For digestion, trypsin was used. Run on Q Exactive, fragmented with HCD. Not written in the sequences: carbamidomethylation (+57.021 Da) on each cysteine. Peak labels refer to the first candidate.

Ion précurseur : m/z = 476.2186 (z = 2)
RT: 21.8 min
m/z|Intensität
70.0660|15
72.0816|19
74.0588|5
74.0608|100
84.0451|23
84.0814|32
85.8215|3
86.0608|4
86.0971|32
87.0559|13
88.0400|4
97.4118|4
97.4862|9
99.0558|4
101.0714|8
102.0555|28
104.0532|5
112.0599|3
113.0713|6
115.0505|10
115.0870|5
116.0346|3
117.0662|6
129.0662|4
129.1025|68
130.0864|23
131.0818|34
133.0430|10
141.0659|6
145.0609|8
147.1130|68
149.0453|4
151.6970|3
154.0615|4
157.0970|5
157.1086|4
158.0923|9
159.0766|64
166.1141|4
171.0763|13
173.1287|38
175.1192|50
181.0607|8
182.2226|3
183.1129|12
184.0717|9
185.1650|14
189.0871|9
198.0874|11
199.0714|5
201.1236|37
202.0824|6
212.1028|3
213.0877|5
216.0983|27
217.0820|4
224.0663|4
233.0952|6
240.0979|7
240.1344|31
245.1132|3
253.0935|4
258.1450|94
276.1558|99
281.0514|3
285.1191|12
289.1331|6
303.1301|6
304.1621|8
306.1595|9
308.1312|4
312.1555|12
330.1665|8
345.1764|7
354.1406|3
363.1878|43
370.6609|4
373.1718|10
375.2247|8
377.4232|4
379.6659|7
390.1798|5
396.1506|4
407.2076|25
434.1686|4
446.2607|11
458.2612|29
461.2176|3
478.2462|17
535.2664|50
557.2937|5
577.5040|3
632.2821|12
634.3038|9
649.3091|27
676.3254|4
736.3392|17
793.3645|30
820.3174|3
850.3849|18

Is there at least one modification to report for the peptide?
The answer is no.

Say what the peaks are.
mz,ion
74.0608,a1
159.0766,b2
175.1192,y1
535.2664,y5
131.0818,a2
793.3645,y8
649.3091,y6
216.0983,b3
407.2076,y3
850.3849,y9
478.2462,y4
736.3392,y7
87.0559,immonium N
285.1191,b4-H2O
632.2821,y6-NH3
198.0874,b3-H2O
184.0717,GGS-H2O internal
306.1595,y2
158.0923,y1-NH3
303.1301,b4
289.1331,y2-NH3
141.0659,b2-H2O
202.0824,GGS internal
390.1798,y3-NH3
104.0532,immonium M
157.1086,y1-H2O
461.2176,y4-NH3

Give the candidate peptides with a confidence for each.
TGGSNGATMR
Certainty: 99%

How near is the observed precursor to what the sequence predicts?
The theoretical m/z is 476.2193, which gives an error of -1.4 ppm.